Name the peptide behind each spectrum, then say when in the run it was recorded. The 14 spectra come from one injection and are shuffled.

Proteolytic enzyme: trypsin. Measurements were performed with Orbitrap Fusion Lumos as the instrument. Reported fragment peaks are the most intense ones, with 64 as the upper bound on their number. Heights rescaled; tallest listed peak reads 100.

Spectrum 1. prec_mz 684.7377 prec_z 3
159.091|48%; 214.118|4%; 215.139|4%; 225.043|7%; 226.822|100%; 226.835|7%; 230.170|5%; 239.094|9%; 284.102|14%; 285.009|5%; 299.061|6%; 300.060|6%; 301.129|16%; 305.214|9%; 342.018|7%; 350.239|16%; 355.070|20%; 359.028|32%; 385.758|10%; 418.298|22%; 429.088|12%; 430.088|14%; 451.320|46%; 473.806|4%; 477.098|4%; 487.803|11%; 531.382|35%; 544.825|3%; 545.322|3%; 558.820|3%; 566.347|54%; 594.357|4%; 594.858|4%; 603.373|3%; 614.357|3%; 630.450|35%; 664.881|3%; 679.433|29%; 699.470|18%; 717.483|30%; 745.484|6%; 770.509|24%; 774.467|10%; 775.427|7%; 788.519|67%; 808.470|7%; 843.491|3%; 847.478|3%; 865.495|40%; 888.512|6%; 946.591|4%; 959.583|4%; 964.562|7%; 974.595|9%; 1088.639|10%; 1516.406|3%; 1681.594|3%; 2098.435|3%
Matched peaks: y1 = 451.320, y2 = 566.347, y3 = 679.433, y4 = 808.470, y5 = 865.495, y6 = 964.562, b1 = 418.298, b2 = 531.382, b3 = 630.450, b4 = 717.483, b5 = 788.519, b6 = 974.595, b7 = 1088.639, y5-H2O = 847.478, b4-H2O = 699.470, b5-H2O = 770.509, int. NV = 214.118, int. WN = 301.129, immonium W = 159.091, tag ion = 305.214
Match: [+304.2071]-IIVSAWNVGELDK[+304.2071]
Conf.: 99%
Close rivals: none
Retention time: 86.5 min

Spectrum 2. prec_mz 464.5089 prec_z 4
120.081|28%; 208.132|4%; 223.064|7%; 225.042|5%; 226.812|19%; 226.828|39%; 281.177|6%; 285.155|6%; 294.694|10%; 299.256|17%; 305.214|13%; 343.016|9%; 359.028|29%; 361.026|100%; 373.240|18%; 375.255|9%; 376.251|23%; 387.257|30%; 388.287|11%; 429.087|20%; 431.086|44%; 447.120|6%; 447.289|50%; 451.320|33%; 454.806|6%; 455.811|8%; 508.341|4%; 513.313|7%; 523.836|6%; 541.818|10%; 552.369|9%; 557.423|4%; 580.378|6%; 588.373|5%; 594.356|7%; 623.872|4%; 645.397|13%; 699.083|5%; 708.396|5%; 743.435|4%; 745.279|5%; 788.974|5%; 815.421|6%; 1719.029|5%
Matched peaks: y1 = 451.320, y2 = 588.373, y2^2 = 294.694, y3 = 645.397, b1 = 376.251, b2 = 447.289, b3 = 594.356, b4 = 708.396, int. VQG = 285.155, immonium F = 120.081, tag ion = 305.214
Match: [+304.2071]-AAFNQM[+15.9949]VQGHK[+304.2071]
Conf.: 99%
Close rivals: none
Retention time: 44.1 min

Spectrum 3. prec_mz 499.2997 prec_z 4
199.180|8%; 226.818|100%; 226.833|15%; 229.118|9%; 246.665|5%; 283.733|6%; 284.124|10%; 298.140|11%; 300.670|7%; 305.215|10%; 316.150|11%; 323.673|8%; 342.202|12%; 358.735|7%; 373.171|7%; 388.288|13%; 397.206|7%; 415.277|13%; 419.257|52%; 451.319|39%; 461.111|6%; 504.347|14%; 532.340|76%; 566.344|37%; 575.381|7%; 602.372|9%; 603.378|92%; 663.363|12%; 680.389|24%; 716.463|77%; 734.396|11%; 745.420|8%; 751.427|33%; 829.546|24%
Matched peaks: y1 = 451.319, y2 = 566.344, y3 = 680.389, y4 = 751.427, b1 = 419.257, b2 = 532.340, b3 = 603.378, b4 = 716.463, b5 = 829.546, y3-NH3 = 663.363, y4-NH3 = 734.396, a2 = 504.347, a3 = 575.381, int. LD = 229.118, int. LDS-H2O = 298.140, int. LDS = 316.150, int. LLD = 342.202, int. DSVA = 373.171, tag ion = 305.215
Match: [+304.2071]-NLALLLDSVANDK[+304.2071]
Conf.: 99%
Close rivals: none
Retention time: 90.2 min

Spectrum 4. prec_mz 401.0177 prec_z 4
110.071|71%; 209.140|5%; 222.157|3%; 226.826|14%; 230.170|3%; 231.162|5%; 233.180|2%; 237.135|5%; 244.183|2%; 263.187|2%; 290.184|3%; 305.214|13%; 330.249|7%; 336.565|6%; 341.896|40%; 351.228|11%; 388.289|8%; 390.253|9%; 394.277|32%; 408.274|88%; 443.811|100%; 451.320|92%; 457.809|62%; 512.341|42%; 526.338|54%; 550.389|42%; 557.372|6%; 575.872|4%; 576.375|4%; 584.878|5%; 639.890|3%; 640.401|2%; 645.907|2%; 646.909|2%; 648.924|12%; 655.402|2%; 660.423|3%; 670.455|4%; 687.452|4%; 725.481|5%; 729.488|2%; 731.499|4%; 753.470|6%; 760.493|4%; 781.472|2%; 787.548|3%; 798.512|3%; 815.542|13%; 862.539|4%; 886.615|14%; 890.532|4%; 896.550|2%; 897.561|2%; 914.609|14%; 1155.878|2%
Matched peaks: y1 = 451.320, y2 = 550.389, y3 = 687.452, b1^2 = 231.162, b4 = 815.542, b4^2 = 408.274, b5 = 914.609, b5^2 = 457.809, b6^2 = 526.338, b6^3 = 351.228, b7^2 = 575.872, b2-NH3 = 557.372, b3-NH3 = 670.455, b4-NH3 = 798.512, a4 = 787.548, a5 = 886.615, int. VH-CO = 209.140, int. VH = 237.135, immonium H = 110.071, tag ion = 305.214, b7^2 13C = 576.375
Match: [+304.2071]-RIIQVHVK[+304.2071]
Conf.: 99%
Close rivals: none
Retention time: 50.1 min

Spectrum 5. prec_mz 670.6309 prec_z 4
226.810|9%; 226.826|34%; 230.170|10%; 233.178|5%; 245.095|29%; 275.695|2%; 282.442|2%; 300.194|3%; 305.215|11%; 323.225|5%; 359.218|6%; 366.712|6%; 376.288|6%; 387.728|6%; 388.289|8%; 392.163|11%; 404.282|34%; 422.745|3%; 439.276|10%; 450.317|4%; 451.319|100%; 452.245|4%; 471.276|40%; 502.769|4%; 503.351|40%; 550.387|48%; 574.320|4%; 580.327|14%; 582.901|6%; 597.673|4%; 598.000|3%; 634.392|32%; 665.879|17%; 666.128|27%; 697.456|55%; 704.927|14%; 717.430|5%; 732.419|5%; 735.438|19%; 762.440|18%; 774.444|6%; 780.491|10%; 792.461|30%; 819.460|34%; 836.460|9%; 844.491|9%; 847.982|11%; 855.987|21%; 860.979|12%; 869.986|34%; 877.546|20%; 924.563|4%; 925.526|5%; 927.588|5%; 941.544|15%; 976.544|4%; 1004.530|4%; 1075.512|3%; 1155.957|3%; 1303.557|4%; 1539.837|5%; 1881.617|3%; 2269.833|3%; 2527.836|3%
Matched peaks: y1 = 451.319, y2 = 550.387, y2^2 = 275.695, y3 = 697.456, y4 = 844.491, y4^2 = 422.745, y5 = 941.544, y5^2 = 471.276, y10^3 = 597.673, b1 = 404.282, b2 = 503.351, b3 = 634.392, b4 = 735.438, b5 = 792.461, b7 = 976.544, b8^2 = 704.927, b9^2 = 762.440, b10^2 = 819.460, b11^2 = 869.986, y4-CH4SO = 780.491, y5-CH4SO = 877.546, y5-CH4SO^2 = 439.276, b4-H2O = 717.430, b5-H2O = 774.444, b11-H2O^2 = 860.979, a1 = 376.288, precursor-H2O^4 = 666.128, int. PM[+15.9949] = 245.095, int. PM[+15.9949]F = 392.163, int. PSK[+304.2071]D = 732.419, tag ion = 305.215
Match: [+304.2071]-VVMTGPSK[+304.2071]DNTPM[+15.9949]FVK[+304.2071]
Conf.: 99%
Close rivals: none
Retention time: 67.2 min

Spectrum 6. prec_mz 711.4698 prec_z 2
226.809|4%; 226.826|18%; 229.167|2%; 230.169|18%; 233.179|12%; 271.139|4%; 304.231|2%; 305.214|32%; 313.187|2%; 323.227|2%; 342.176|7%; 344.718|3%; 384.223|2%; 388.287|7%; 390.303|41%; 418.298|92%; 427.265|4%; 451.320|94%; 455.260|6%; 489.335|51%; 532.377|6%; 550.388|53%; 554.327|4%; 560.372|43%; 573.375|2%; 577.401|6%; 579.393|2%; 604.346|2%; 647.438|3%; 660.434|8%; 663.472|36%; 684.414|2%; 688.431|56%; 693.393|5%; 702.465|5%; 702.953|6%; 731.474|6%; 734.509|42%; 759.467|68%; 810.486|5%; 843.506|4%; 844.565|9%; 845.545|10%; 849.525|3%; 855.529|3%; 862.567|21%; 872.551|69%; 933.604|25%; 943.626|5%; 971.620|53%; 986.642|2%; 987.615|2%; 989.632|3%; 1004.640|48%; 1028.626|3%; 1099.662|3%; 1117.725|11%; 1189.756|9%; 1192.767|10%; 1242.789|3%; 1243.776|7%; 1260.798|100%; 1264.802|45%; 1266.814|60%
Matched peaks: y1 = 451.320, y2 = 550.388, y3 = 663.472, y4 = 734.509, y5 = 862.567, y6 = 933.604, y7 = 1004.640, b1 = 418.298, b2 = 489.335, b3 = 560.372, b4 = 688.431, b5 = 759.467, b6 = 872.551, b7 = 971.620, y5-NH3 = 845.545, y7-NH3 = 987.615, b6-NH3 = 855.529, a1 = 390.303, a3 = 532.377, a4 = 660.434, a5 = 731.474, a7 = 943.626, precursor-H2O^2 = 702.465, precursor-NH3^2 = 702.953, int. AAQ = 271.139, int. QAL = 313.187, int. AAQA = 342.176, int. AQAL = 384.223, tag ion = 305.214
Match: [+304.2071]-IAAQALVK[+304.2071]
Conf.: 99%
Close rivals: none
Retention time: 65.3 min

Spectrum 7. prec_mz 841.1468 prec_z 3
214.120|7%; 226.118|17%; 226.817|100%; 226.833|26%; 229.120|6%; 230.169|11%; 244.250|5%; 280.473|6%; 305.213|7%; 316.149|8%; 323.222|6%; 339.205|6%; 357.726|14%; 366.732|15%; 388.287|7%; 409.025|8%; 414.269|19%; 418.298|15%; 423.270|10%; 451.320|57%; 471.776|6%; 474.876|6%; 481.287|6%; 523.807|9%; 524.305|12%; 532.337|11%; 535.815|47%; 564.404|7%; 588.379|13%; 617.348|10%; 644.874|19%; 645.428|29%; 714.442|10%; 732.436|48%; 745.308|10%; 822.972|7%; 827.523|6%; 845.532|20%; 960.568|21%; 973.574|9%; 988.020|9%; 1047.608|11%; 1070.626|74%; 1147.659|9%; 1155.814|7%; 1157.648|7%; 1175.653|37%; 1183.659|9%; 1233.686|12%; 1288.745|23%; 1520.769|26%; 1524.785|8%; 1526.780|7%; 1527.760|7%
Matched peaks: y1 = 451.320, y2 = 588.379, y4 = 732.436, y6 = 973.574, y7 = 1070.626, y7^2 = 535.815, y8 = 1233.686, y8^2 = 617.348, b1 = 418.298, b2 = 532.337, b3 = 645.428, b5 = 845.532, b6 = 960.568, b7 = 1047.608, b8 = 1175.653, b9 = 1288.745, b4-H2O = 714.442, b5-H2O = 827.523, b8-H2O = 1157.648, a8 = 1147.659, int. PQ = 226.118, int. LD = 229.120, int. SLD = 316.149, tag ion = 305.213
Match: [+304.2071]-LNLSLDSQLYPQISGHK[+304.2071]
Conf.: 99%
Close rivals: none
Retention time: 79.9 min

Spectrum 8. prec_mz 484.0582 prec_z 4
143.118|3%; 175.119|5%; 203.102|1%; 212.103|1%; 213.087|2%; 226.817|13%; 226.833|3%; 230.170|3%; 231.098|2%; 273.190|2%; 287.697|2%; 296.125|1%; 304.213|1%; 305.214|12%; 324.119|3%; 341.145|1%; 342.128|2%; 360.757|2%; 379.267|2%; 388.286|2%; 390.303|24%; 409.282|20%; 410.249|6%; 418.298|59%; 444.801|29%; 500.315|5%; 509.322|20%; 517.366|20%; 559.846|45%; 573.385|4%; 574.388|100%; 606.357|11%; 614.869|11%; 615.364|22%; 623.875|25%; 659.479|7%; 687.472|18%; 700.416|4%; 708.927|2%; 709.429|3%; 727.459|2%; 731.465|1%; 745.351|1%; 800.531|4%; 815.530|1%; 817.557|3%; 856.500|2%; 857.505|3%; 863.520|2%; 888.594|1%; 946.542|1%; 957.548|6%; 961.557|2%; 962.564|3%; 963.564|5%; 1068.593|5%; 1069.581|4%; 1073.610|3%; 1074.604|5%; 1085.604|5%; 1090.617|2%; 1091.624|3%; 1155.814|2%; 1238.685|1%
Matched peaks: y1 = 175.119, y2^2 = 304.213, y3^2 = 360.757, y4 = 817.557, y4^2 = 409.282, y4^3 = 273.190, y5 = 888.594, y5^2 = 444.801, y6^2 = 509.322, y7^2 = 559.846, y8^2 = 623.875, y10^2 = 708.927, b1 = 418.298, b2 = 517.366, b3 = 574.388, b4 = 687.472, b5 = 815.530, y4-NH3 = 800.531, y6-H2O^2 = 500.315, y8-H2O^2 = 614.869, y8-NH3^2 = 615.364, y10-NH3^2 = 700.416, a1 = 390.303, a4 = 659.479, int. TE-CO = 203.102, int. TE-H2O = 213.087, int. TE = 231.098, tag ion = 305.214
Match: [+304.2071]-IVGLQTEAPLK[+304.2071]R
Conf.: 99%
Close rivals: none
Retention time: 65.1 min

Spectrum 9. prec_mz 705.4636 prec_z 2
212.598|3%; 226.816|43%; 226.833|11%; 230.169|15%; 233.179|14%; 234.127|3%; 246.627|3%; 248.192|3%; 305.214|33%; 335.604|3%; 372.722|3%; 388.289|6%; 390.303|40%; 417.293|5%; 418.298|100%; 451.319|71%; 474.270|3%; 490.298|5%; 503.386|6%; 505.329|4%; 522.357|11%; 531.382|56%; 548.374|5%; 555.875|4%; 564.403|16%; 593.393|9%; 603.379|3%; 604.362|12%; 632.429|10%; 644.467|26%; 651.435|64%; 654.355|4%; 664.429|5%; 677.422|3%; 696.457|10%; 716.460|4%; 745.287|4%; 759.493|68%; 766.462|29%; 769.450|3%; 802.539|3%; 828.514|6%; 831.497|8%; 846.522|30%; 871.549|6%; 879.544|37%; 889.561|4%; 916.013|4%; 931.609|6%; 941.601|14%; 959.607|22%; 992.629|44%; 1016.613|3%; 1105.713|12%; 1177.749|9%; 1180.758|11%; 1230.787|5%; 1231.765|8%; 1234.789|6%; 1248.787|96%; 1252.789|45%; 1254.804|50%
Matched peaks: y1 = 451.319, y2 = 564.403, y3 = 651.435, y4 = 766.462, y5 = 879.544, y6 = 992.629, b1 = 418.298, b2 = 531.382, b3 = 644.467, b4 = 759.493, b5 = 846.522, b6 = 959.607, b5-H2O = 828.514, b6-H2O = 941.601, a1 = 390.303, a2 = 503.386, a6 = 931.609, precursor-H2O^2 = 696.457, tag ion = 305.214
Match: [+304.2071]-IILDSIK[+304.2071]
Conf.: 99%
Close rivals: none
Retention time: 79.6 min

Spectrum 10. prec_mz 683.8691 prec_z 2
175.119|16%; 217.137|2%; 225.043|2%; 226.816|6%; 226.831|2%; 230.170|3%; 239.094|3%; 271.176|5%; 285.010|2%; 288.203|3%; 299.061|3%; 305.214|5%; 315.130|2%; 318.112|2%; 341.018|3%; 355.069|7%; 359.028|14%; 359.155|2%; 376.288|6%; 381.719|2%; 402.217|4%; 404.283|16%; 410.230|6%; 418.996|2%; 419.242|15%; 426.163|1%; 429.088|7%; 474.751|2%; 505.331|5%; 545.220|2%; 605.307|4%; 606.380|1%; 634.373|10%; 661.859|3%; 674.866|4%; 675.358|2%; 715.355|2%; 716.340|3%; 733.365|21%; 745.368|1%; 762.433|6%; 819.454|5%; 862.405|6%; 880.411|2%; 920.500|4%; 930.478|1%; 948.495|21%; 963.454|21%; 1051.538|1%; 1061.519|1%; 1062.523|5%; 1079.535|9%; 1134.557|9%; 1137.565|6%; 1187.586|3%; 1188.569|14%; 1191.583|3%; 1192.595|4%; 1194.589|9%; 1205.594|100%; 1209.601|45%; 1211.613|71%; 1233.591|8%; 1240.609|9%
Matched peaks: y1 = 175.119, y2 = 288.203, y3 = 419.242, y5 = 605.307, y6 = 733.365, y7 = 862.405, y8 = 963.454, b1 = 404.283, b2 = 505.331, b3 = 634.373, b4 = 762.433, b5 = 819.454, b6 = 948.495, b7 = 1079.535, y2-NH3 = 271.176, y3-NH3 = 402.217, y6-H2O = 715.355, y6-NH3 = 716.340, b6-H2O = 930.478, b7-H2O = 1061.519, a1 = 376.288, a3 = 606.380, a6 = 920.500, a7 = 1051.538, precursor-H2O^2 = 674.866, precursor-NH3^2 = 675.358, int. EQG = 315.130, int. GEM = 318.112, int. TEQ = 359.155, tag ion = 305.214
Match: [+304.2071]-VTEQGEMIR
Conf.: 99%
Close rivals: none
Retention time: 46.6 min

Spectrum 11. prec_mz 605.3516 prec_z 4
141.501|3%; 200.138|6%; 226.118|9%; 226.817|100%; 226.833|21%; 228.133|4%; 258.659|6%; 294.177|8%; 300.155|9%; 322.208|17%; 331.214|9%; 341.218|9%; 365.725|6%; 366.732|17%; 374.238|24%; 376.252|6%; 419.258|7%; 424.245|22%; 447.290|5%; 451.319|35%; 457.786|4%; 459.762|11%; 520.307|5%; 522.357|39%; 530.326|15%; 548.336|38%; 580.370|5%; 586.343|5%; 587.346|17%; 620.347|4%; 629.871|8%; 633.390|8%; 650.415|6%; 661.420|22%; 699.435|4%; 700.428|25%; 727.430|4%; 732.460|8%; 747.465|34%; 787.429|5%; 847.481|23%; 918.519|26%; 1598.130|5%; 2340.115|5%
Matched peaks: y1 = 451.319, y2 = 522.357, y3 = 650.415, y4 = 747.465, y4^2 = 374.238, b1 = 376.252, b2 = 447.290, b3 = 548.336, b4 = 661.420, b5 = 732.460, b6 = 847.481, b7 = 918.519, y3-NH3 = 633.390, y4-NH3^2 = 365.725, b3-H2O = 530.326, int. IN-CO = 200.138, int. PQ = 226.118, int. IN = 228.133, int. LAD = 300.155, int. INL = 341.218
Match: [+304.2071]-AATLADAINLLADNPQAK[+304.2071]
Conf.: 99%
Close rivals: none
Retention time: 89.2 min

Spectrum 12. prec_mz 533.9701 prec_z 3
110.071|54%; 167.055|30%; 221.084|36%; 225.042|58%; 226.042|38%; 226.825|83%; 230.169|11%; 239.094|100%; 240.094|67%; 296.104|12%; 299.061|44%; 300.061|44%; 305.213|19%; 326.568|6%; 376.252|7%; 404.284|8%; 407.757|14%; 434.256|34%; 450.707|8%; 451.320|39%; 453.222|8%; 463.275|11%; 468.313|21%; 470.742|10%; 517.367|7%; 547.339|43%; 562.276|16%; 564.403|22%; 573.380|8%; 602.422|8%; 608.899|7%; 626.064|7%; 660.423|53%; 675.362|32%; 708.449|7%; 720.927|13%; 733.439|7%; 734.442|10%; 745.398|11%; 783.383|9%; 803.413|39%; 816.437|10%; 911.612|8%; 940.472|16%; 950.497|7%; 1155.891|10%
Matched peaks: y4 = 562.276, y5 = 675.362, y6 = 803.413, y7 = 940.472, y7^2 = 470.742, b1 = 434.256, b2 = 547.339, b3 = 660.423, b5^2 = 463.275, immonium H = 110.071, tag ion = 305.213
Match: [+304.2071]-EILHQLMQQR
Conf.: 99%
Close rivals: none
Retention time: 67.5 min

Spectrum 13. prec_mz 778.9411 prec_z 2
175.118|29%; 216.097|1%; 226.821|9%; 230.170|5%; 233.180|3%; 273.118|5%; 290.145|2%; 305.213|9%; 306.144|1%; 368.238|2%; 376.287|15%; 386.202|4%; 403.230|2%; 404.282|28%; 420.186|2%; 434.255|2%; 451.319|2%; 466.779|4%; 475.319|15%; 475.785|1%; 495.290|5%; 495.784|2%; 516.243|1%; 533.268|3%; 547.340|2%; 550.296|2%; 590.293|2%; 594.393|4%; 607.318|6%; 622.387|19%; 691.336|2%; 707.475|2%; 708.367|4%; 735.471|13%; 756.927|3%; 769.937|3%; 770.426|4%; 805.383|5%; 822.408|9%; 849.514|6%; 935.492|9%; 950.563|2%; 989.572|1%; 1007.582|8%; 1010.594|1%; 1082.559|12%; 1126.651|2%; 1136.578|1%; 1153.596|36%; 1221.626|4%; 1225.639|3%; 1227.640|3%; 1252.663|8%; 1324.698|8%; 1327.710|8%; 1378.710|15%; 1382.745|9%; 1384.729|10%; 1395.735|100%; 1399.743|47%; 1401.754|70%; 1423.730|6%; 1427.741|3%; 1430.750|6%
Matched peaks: y1 = 175.118, y2 = 290.145, y3 = 403.230, y4 = 550.296, y5 = 607.318, y6 = 708.367, y7 = 822.408, y8 = 935.492, y9 = 1082.559, y10 = 1153.596, b1 = 404.282, b2 = 475.319, b3 = 622.387, b4 = 735.471, b5 = 849.514, b6 = 950.563, b7 = 1007.582, y2-NH3 = 273.118, y3-NH3 = 386.202, y4-NH3 = 533.268, y5-NH3 = 590.293, y6-NH3 = 691.336, y7-NH3 = 805.383, y10-NH3 = 1136.578, b7-H2O = 989.572, a1 = 376.287, a3 = 594.393, a4 = 707.475, precursor-H2O^2 = 769.937, precursor-NH3^2 = 770.426, int. NT = 216.097, int. TGF = 306.144, int. NTGF = 420.186, tag ion = 305.213
Match: [+304.2071]-VAFINTGFLDR
Conf.: 99%
Close rivals: none
Retention time: 83.7 min

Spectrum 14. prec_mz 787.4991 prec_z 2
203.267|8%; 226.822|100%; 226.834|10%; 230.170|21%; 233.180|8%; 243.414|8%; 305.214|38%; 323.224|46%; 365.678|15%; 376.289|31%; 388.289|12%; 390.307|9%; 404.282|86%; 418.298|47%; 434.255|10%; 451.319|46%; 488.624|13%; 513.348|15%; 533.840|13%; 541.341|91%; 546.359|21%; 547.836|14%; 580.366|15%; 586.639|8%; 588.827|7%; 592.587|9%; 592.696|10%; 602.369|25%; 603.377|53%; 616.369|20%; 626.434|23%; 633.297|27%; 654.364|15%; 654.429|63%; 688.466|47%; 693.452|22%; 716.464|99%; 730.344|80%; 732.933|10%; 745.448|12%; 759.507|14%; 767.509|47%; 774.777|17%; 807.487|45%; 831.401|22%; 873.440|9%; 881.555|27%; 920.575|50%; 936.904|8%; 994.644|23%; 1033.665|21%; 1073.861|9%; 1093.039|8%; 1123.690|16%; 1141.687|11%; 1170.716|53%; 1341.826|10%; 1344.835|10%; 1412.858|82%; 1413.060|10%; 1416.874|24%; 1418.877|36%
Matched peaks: y1 = 451.319, y2 = 580.366, y3 = 693.452, y4 = 807.487, y5 = 920.575, y6 = 1033.665, y7 = 1170.716, b1 = 404.282, b2 = 541.341, b3 = 654.429, b4 = 767.509, b5 = 881.555, b6 = 994.644, b7 = 1123.690, a1 = 376.289, a2 = 513.348, a3 = 626.434, tag ion = 305.214
Match: [+304.2071]-VHIINLEK[+304.2071]
Conf.: 99%
Close rivals: none
Retention time: 64.8 min